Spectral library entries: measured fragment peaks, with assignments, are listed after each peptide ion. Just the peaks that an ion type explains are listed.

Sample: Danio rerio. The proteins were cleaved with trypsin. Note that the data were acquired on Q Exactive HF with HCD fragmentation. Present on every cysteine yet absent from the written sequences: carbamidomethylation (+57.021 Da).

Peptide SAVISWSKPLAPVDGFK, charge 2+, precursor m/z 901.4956
120.082 ... 27 [immonium F]
129.103 ... 50 [y1-H2O]
130.087 ... 14 [y1-NH3]
147.114 ... 34 [y1]
159.077 ... 15 [b2]
159.091 ... 21 [immonium W]
258.145 ... 58 [b3]
351.206 ... 28 [y3]
458.266 ... 16 [b5]
662.355 ... 51 [y6]
733.394 ... 27 [y7]
772.932 ... 17 [y14^2]
943.529 ... 100 [y9]
1071.641 ... 15 [y10]
1158.644 ... 43 [y11]
1344.729 ... 21 [y12]
1431.785 ... 34 [y13]
Confidence: confident